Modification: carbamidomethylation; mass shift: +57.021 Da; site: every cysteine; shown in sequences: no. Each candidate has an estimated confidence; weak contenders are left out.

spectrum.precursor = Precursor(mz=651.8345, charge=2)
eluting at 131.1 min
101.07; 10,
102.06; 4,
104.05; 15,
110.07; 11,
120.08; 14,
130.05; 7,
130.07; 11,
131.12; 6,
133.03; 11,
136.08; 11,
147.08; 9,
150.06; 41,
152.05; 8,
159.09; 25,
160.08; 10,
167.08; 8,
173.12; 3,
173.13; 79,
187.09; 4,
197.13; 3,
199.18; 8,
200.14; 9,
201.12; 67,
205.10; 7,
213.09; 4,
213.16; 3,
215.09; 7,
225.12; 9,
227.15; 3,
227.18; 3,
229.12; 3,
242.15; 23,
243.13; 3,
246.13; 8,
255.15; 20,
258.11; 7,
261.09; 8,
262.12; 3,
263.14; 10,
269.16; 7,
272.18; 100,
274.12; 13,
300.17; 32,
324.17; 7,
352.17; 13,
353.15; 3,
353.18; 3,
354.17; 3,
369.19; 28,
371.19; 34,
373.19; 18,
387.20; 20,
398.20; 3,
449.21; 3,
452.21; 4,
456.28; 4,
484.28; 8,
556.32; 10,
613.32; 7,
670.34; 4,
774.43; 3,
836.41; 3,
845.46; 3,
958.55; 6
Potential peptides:
1. LQEIEGPSVSIM (firm)
Chemical formula: C56H95N13O20S
Monoisotopic mass: 1301.6537 Da
Mass error: +0.6 ppm
Cleavages seen: 7 of 11
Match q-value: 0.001
Precursor neutral mass: 1301.654 Da
Peptide ends: one end was not made by the enzyme
Ion assignments:
101.07	imm Q
102.06	imm E
104.05	imm M
150.06	y1
225.12	b2-NH3
242.15	b2
263.14	y2
353.18	b3-H2O
354.17	b3-NH3
371.19	b3
456.28	a4
484.28	b4
613.32	b5
670.34	b6
836.41	b8-H2O

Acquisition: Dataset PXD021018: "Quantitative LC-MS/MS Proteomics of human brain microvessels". The sample under study is from Homo sapiens. The sample: material: brain microvessels; extract: tryptic peptides (FASP). The proteins underwent trypsin digestion. Fragmentation: HCD; instrument: Q Exactive HF.